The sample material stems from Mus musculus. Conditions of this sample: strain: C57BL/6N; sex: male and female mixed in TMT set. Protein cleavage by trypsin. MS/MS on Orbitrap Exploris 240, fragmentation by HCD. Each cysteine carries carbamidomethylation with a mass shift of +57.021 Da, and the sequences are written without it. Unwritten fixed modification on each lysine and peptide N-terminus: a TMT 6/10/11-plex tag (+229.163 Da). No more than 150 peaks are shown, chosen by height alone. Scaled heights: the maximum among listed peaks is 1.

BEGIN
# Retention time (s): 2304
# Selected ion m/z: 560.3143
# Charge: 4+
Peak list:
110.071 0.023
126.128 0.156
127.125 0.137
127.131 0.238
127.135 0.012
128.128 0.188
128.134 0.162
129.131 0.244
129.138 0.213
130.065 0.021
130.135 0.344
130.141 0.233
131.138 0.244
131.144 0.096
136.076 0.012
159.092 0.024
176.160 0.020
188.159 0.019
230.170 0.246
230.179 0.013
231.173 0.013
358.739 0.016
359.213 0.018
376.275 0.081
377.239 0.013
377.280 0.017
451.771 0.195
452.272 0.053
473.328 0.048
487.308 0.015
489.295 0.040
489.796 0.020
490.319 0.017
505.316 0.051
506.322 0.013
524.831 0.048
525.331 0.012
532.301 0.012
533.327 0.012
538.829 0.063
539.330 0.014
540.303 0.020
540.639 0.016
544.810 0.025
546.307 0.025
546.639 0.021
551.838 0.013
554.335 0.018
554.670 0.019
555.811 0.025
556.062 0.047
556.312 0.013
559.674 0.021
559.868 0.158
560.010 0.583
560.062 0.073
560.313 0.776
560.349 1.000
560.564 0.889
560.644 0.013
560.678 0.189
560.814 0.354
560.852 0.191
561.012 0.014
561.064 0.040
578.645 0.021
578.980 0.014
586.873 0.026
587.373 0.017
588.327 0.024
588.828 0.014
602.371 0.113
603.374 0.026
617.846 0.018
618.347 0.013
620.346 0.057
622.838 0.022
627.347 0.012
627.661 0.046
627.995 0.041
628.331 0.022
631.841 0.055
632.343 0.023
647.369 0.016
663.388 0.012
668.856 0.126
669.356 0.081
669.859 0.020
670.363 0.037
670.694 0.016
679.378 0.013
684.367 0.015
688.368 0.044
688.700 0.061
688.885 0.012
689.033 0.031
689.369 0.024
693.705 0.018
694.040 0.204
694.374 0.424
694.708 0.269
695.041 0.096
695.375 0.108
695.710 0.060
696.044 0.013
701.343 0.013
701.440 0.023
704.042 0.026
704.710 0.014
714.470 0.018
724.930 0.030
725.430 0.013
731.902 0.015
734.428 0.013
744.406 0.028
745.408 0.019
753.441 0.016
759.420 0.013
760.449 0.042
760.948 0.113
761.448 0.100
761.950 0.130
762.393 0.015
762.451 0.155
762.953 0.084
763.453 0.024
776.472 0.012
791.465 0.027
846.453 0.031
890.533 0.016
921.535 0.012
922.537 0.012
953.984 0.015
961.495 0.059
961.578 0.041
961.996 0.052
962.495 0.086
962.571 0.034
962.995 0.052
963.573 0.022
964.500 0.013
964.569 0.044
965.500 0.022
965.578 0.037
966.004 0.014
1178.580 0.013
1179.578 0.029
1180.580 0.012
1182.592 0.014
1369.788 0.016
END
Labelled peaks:
* 126.128 = reporter ion
* 127.125 = reporter ion
* 127.131 = reporter ion
* 127.135 = reporter ion
* 128.128 = reporter ion
* 128.134 = reporter ion
* 129.131 = reporter ion
* 129.138 = reporter ion
* 130.135 = reporter ion
* 130.141 = reporter ion
* 131.138 = reporter ion
* 131.144 = reporter ion
* 159.092 = Imm-W
* 230.170 = tag ion
* 231.173 = tag ion isotope
* 358.739 = b2^2
* 359.213 = b1
* 376.275 = y1
* 377.280 = y1 isotope
* 451.771 = b4^2
* 452.272 = b4^2 isotope
* 487.308 = y2-H2O
* 505.316 = y2
* 506.322 = y2 isotope
* 532.301 = y7^2
* 540.303 = b10^3
* 540.639 = b10^3 isotope
* 544.810 = b5^2
* 555.811 = p-H2O^4
* 556.062 = p-NH3^4
* 556.312 = p-NH3^4 isotope
* 560.313 = p^4
* 560.564 = p^4 isotope
* 560.814 = p^4 2nd isotope
* 561.064 = p^4 3rd isotope
* 578.645 = b11^3
* 578.980 = b11^3 isotope
* 588.327 = b6^2
* 588.828 = b6^2 isotope
* 620.346 = y3
* 622.838 = b7-H2O^2
* 627.347 = y12^3
* 631.841 = b7^2
* 632.343 = b7^2 isotope
* 668.856 = y9^2
* 669.356 = y9^2 isotope
* 669.859 = y9^2 2nd isotope
* 679.378 = b8-H2O^2
* 731.902 = b9^2
* 759.420 = y4-NH3
* 846.453 = y5-NH3
Best match: EKADWSSLSRDEK
Confidence in the match: 99%
Alternative assignments: none
Mods: only the fixed ones
Chemical formula: C89[13C]12H163N22[15N]3O31
Mass error: +0.9 ppm
Cleavages seen: 10 of 12
Protein: Cytochrome c oxidase subunit 4 isoform 1, mitochondrial (Cox4i1, P19783)
Taxon: Mus musculus
Measured neutral mass: 2237.228 Da
Order not shown by the fragments: A3-D4, L8-S9